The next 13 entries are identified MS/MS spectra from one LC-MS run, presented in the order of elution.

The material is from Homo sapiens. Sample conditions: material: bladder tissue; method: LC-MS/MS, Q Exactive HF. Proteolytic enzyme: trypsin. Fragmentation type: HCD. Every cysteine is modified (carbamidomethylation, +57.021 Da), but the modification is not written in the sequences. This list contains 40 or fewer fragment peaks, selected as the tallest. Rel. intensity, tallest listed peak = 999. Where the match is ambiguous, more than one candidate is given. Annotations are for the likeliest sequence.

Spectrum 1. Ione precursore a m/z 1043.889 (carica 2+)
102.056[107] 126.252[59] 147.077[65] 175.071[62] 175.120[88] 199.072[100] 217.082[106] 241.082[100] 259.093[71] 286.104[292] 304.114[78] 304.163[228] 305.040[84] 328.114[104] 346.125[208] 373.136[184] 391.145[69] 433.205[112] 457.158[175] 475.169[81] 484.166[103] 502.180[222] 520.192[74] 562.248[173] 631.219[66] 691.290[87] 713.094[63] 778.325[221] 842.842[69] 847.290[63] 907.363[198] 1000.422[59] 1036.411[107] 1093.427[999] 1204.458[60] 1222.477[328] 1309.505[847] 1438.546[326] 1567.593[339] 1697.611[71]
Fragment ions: y1 +R at 175.120; y2 +E at 304.163; y3 +E at 433.205; y4 +E at 562.248; y5 +E at 691.290; y6 +S at 778.325; y7 +E at 907.363; y8 +E at 1036.411; y9 +G at 1093.427; y10 +E at 1222.477; y11 +S at 1309.505; y12 +E at 1438.546; y13 +E at 1567.593; b2 +SS at 175.071; b3 +E at 304.114; b4 +S at 391.145; b5 +E at 520.192; y10-H2O at 1204.458; b3-H2O at 286.104; b4-H2O at 373.136; b5-H2O at 502.180; b6-H2O at 631.219; b8-H2O at 847.290; a2 at 147.077; int. SE-H2O at 199.072; int. SE at 217.082; int. EE-H2O at 241.082; int. EE at 259.093; int. ESE-H2O at 328.114; int. ESE at 346.125; int. ESEE at 475.169; Imm-E at 102.056
Top hit: SSESEEESEGEESEEEER
Certainty: very strong

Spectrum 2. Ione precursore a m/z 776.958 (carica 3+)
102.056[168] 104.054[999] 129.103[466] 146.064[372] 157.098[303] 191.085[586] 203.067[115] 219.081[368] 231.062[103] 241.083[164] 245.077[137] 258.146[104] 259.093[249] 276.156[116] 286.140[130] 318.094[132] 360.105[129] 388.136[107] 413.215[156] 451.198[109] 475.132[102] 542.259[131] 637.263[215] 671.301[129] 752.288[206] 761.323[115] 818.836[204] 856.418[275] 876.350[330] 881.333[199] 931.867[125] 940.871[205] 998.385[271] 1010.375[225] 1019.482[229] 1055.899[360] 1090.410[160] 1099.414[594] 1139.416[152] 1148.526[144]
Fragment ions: y2 +EK at 276.156; y3 +H at 413.215; y4 +E at 542.259; y5 +E at 671.301; y7 +GK at 856.418; y8 +Y at 1019.482; y9 +E at 1148.526; y12^2+ +DEE at 761.323; y13^2+ +D at 818.836; y14^2+ +D at 876.350; y15^2+ +E at 940.871; y16^2+ +D at 998.385; y17^2+ +D at 1055.899; y18^2+ +S at 1099.414; b2 +MS at 219.081; y1-H2O at 129.103; y2-H2O at 258.146; y15-H2O^2+ at 931.867; y18-H2O^2+ at 1090.410; a2 at 191.085; int. SD at 203.067; int. DD at 231.062; int. EE-H2O at 241.083; int. DE at 245.077; int. EE at 259.093; int. SDD at 318.094; int. DDE at 360.105; int. EEE at 388.136; int. DDED at 475.132; Imm-E at 102.056; Imm-M at 104.054
Top hit: MSDDEDDDEEEYGKEEHEK
Certainty: very strong

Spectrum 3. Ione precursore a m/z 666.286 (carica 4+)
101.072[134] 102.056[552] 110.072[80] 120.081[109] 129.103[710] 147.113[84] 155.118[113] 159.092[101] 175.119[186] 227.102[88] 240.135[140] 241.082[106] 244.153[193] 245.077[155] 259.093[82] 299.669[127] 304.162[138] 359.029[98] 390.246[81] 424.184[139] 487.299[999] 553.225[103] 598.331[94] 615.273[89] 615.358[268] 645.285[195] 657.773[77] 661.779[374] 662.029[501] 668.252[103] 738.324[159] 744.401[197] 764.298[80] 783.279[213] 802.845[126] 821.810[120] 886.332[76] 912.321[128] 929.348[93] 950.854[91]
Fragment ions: y1 +R at 175.119; y3 +SK at 390.246; y4 +P at 487.299; y4^2+ at 244.153; y5 +Q at 615.358; y6 +E at 744.401; y11^2+ at 645.285; y12^2+ +W at 738.324; y13^2+ +E at 802.845; y5-NH3 at 598.331; y5-NH3^2+ at 299.669; b13-H2O^2+ at 764.298; b14-H2O^2+ at 821.810; b15-H2O^2+ at 886.332; b16-H2O^2+ at 950.854; p-H2O^4+ at 661.779; p-NH3^4+ at 662.029; int. EE-H2O at 241.082; int. DE at 245.077; int. EE at 259.093; Imm-Q at 101.072; Imm-E at 102.056; Imm-W at 159.092
Top hit: (ac)-RGADEDDEKEWGDDEEEQPSKR
Certainty: strong

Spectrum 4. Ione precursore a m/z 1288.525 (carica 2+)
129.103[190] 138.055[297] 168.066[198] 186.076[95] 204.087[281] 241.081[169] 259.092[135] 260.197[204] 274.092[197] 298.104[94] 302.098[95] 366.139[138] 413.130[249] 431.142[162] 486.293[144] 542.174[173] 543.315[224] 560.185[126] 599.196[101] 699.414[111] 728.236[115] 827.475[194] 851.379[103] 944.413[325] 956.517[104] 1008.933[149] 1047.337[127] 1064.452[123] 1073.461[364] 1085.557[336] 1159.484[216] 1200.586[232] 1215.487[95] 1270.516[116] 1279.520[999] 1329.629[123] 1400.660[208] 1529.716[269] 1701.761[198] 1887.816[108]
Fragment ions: y2 +LK at 260.197; y4 +PE at 486.293; y5 +G at 543.315; y6 +R at 699.414; y7 +Q at 827.475; y8 +E at 956.517; y9 +E at 1085.557; y10 +D at 1200.586; y11 +E at 1329.629; y12 +A at 1400.660; y13 +E at 1529.716; y15 +GD at 1701.761; y15^2+ at 851.379; y17 +GE at 1887.816; y17^2+ at 944.413; y18^2+ +E at 1008.933; y19^2+ +E at 1073.461; y21^2+ +GD at 1159.484; b2 +EE at 259.092; b4 +GD at 431.142; b5 +E at 560.185; b10 at 1047.337; b22^2+ at 1215.487; y1-H2O at 129.103; y19-H2O^2+ at 1064.452; b2-H2O at 241.081; b3-H2O at 298.104; b4-H2O at 413.130; b5-H2O at 542.174; b7-H2O at 728.236; p-H2O^2+ at 1279.520; int. EGD at 302.098
Top hit: EEGDEEGEGDEAEDEEQRGPELK
Certainty: very strong

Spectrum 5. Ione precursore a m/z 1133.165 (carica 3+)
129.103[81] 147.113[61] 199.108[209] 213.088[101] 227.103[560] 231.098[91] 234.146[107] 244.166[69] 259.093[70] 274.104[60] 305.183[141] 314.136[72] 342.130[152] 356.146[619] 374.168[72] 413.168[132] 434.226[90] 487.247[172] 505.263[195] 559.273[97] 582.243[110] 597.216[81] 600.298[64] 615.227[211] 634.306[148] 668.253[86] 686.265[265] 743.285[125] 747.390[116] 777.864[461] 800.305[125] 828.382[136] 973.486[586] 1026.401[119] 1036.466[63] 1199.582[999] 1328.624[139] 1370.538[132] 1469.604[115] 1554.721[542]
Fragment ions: y1 +K at 147.113; y2 +S at 234.146; y3 +A at 305.183; y4 +E at 434.226; y5 +A at 505.263; y6 +E at 634.306; y7 +L at 747.390; y9 +PE at 973.486; y9^2+ at 487.247; y11 +PE at 1199.582; y11^2+ at 600.298; y12 +E at 1328.624; y14 +PE at 1554.721; y14^2+ at 777.864; y15^2+ +T at 828.382; b3 +ASD at 274.104; b6 +PDE at 615.227; b7 +A at 686.265; b8 +G at 743.285; b9 +G at 800.305; b11 +PE at 1026.401; b15 at 1370.538; b16 +V at 1469.604; y1-H2O at 129.103; b6-H2O at 597.216; b7-H2O at 668.253; int. TP at 199.108; int. DP at 213.088; int. PE at 227.103; int. EE-CO at 231.098; int. EE at 259.093; int. PDE at 342.130; int. PEE at 356.146; int. QSGT at 374.168; int. PDEA at 413.168; int. PEEPE at 582.243
Top hit: ASDPDEAGGPEGSEAVQSGTPEEPEPELEAEASK picked at isotope +1
Certainty: strong

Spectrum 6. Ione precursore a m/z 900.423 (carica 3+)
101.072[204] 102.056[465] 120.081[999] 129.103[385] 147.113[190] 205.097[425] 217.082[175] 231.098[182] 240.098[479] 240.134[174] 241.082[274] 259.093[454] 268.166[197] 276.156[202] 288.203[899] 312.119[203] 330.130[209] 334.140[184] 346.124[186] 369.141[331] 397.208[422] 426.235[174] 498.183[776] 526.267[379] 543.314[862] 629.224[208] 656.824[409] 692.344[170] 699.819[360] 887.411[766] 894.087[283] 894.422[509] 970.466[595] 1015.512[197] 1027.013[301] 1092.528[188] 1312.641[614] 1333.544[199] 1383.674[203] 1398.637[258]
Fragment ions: y2 +LR at 288.203; y7 at 887.411; y8 +K at 1015.512; y11 +PAE at 1312.641; y11^2+ at 656.824; y12 +A at 1383.674; y12^2+ at 692.344; y17^2+ at 970.466; y18^2+ +L at 1027.013; y19^2+ +M at 1092.528; b2-NH3 at 240.098; b3-NH3 at 369.141; b4-NH3 at 498.183; b5-NH3 at 629.224; a1 at 101.072; p-H2O^3+ at 894.087; p-NH3^3+ at 894.422; int. EE-CO at 231.098; int. APA at 240.134; int. EE-H2O at 241.082; int. EE at 259.093; int. EEA-H2O at 312.119; int. EEA at 330.130; int. PAEK at 426.235; Imm-E at 102.056
Top hit: QQEEMLGLQEEAPAEKPEEEDLR picked at isotope +1
Certainty: strong

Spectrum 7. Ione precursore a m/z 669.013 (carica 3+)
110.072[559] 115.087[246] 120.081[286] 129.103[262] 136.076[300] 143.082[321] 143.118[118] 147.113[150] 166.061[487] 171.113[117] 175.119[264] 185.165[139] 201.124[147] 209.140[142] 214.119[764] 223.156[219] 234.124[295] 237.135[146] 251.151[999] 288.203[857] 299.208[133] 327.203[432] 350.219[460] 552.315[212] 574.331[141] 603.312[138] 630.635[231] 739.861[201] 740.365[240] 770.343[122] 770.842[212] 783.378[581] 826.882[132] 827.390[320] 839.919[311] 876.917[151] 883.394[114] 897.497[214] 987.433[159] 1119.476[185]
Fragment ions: y1 +K at 147.113; y9 at 897.497; y16^2+ at 739.861; y17^2+ +S at 783.378; y18^2+ +L at 839.919; b1 +(carb)-V at 143.082; b2 +A at 214.119; b3 +L at 327.203; y1-H2O at 129.103; a1 at 115.087; a3 at 299.208; Imm-H at 110.072; Imm-F at 120.081; y16^2+ isotope at 740.365
Top hit: (carb)-VALLSGGGSGHEPAHAGFIGK
Certainty: strong

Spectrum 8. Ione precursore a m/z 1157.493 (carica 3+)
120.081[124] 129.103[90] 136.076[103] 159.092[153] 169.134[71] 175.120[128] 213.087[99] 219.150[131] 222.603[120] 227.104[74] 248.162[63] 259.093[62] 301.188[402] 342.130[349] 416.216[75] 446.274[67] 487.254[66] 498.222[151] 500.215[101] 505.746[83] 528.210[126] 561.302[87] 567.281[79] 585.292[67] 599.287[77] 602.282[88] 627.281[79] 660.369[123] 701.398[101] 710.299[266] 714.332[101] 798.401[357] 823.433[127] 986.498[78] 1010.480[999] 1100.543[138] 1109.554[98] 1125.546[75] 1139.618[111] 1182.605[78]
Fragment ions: y3 +PGK at 301.188; y4 +D at 416.216; y5 +A at 487.254; y6 +D at 602.282; y8 +PV at 798.401; y10 +PD at 1010.480; y10^2+ at 505.746; y11 +V at 1109.554; b6 at 585.292; b7 +E at 714.332; y1-H2O at 129.103; b6-H2O at 567.281; int. DP at 213.087; int. EP at 227.104; int. PED at 342.130; int. PVDAD at 498.222; int. PEDW at 528.210; int. PEDWV at 627.281; Imm-W at 159.092
Top hit: TDPASLETGQDSEDDSGEPEDWVPDPVDADPGK
Certainty: strong

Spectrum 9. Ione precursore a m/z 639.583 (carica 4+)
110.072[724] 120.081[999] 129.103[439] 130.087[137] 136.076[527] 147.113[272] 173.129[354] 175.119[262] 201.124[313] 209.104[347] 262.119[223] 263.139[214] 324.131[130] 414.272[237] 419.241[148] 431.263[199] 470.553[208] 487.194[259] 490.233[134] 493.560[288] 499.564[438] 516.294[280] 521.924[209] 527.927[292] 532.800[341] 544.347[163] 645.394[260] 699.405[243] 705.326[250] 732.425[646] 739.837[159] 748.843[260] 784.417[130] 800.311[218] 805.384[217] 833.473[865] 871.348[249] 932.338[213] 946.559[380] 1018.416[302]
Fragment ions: y1 +K at 147.113; y4 +NGI at 431.263; y5 +I at 544.347; y6 +T at 645.394; y7 +S at 732.425; y8 +T at 833.473; y9 +L at 946.559; b2 +HA at 209.104; b3 +D at 324.131; b4 +Y at 487.194; b8 at 932.338; b12^2+ at 705.326; b12^3+ at 470.553; b13^2+ +S at 748.843; b13^3+ at 499.564; b14^2+ +L at 805.384; y1-H2O at 129.103; y1-NH3 at 130.087; b13-H2O^2+ at 739.837; int. SL-CO at 173.129; int. SL at 201.124; Imm-H at 110.072; Imm-Y at 136.076
Top hit: HADYTNDDLKVHSLLTSTINGIK
Certainty: very strong

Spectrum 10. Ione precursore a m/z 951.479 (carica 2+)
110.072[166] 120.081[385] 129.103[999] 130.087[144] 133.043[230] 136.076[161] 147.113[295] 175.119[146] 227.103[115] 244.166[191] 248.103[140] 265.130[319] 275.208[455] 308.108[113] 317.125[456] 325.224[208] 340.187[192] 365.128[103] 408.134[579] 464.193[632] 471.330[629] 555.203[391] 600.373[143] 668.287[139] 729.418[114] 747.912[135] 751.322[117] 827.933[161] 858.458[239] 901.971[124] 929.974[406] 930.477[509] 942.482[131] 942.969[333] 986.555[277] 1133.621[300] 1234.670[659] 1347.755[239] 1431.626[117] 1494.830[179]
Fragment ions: y1 +K at 147.113; y2 +K at 275.208; y4 +PV at 471.330; y5 +E at 600.373; y6 +E at 729.418; y7 +E at 858.458; y8 +K at 986.555; y9 +F at 1133.621; y10 +T at 1234.670; y11 +I at 1347.755; y12 +F at 1494.830; y12^2+ at 747.912; y13^2+ +C at 827.933; b2 +(carb)-GF at 248.103; b3 +C at 408.134; b4 +F at 555.203; b5 +I at 668.287; b11 at 1431.626; y1-H2O at 129.103; y1-NH3 at 130.087; b6-H2O at 751.322; p-H2O^2+ at 942.482; p-NH3^2+ at 942.969; int. EP at 227.103; int. FC at 308.108; int. PVK at 325.224; Imm-F at 120.081; Imm-C(cam) at 133.043
Top hit: (carb)-GFCFITFKEEEPVKK
Certainty: very strong

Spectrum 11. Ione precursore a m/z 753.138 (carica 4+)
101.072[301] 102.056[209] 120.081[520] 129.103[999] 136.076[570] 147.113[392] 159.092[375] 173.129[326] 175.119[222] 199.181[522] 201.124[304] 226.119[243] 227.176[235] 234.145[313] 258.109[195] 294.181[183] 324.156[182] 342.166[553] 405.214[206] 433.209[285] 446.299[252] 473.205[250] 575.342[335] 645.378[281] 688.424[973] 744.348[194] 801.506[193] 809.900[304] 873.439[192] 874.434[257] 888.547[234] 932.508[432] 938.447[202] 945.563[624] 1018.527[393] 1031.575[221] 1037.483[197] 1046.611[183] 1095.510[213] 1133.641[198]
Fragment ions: y1 +K at 147.113; y2 +S at 234.145; y4 +VL at 446.299; y5 +E at 575.342; y6 +I at 688.424; y7 +I at 801.506; y8 +S at 888.547; y9 +G at 945.563; y10 +T at 1046.611; y11 +S at 1133.641; b14^2+ at 809.900; b16^2+ +QE at 938.447; y1-H2O at 129.103; b13-H2O^2+ at 744.348; b20-H2O^2+ at 1095.510; Imm-Q at 101.072; Imm-E at 102.056; Imm-F at 120.081
Top hit: KICDFENASKPQSIQESTGSIIEVLSK picked at isotope +1
Certainty: strong

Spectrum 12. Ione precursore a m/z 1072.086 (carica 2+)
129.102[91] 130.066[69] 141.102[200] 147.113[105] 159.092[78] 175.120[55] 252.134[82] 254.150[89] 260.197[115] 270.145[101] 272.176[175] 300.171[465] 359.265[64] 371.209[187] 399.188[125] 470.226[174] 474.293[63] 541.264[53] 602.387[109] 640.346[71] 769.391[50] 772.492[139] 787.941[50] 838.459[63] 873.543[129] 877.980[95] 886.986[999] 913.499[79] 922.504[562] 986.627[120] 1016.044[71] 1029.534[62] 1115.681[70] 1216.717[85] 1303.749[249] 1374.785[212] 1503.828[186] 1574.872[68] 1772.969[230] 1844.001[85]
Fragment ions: y1 +K at 147.113; y2 +I at 260.197; y3 +V at 359.265; y4 +D at 474.293; y5 +K at 602.387; y7 +GL at 772.492; y8 +T at 873.543; y9 +L at 986.627; y11 +TE at 1216.717; y12 +S at 1303.749; y13 +A at 1374.785; y14 +E at 1503.828; y15 +A at 1574.872; y15^2+ at 787.941; y16^2+ +T at 838.459; y17 +P at 1772.969; y17^2+ at 886.986; y18 +A at 1844.001; y18^2+ at 922.504; b2 +IW at 300.171; b3 +A at 371.209; b6 +PTA at 640.346; b7 +E at 769.391; y1-H2O at 129.102; y17-H2O^2+ at 877.980; y18-H2O^2+ at 913.499; a2 at 272.176; int. APT-H2O at 252.134; int. APT at 270.145; int. PTAE at 399.188; int. PTAEA at 470.226; Imm-W at 159.092
Top hit: IWAPTAEASTELTGLKDVIK
Certainty: very strong

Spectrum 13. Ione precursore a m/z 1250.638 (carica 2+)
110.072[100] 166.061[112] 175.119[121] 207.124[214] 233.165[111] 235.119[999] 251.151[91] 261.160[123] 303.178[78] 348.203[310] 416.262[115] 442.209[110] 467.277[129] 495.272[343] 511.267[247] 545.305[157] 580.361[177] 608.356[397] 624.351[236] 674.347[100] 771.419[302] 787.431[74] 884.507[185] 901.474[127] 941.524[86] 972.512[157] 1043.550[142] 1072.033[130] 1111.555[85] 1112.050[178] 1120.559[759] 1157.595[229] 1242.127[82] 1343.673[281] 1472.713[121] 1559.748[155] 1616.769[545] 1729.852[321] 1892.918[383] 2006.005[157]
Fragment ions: y1 +R at 175.119; y2 +Q at 303.178; y3 +L at 416.262; y4 +E at 545.305; y5 +E at 674.347; y6 +L at 787.431; y7 +N at 901.474; y8 +A at 972.512; y9 +A at 1043.550; y12 +EWN at 1472.713; y13 +S at 1559.748; y14 +G at 1616.769; y15 +L at 1729.852; y16 +Y at 1892.918; y17 +L at 2006.005; y18^2+ +H at 1072.033; y19^2+ +P at 1120.559; b2 +IF at 261.160; b4 +PH at 495.272; b5 +L at 608.356; b6 +Y at 771.419; b7 +L at 884.507; b8 +G at 941.524; b10 +SE at 1157.595; b11 +W at 1343.673; y19-H2O^2+ at 1111.555; y19-NH3^2+ at 1112.050; a2 at 233.165; a4 at 467.277; a5 at 580.361; p-NH3^2+ at 1242.127; int. PH-CO at 207.124; int. PH at 235.119; int. HL at 251.151; int. PHL at 348.203; int. PHLY at 511.267; int. PHLYL at 624.351; Imm-H at 110.072
Top hit: IFPHLYLGSEWNAANLEELQR
Certainty: very strong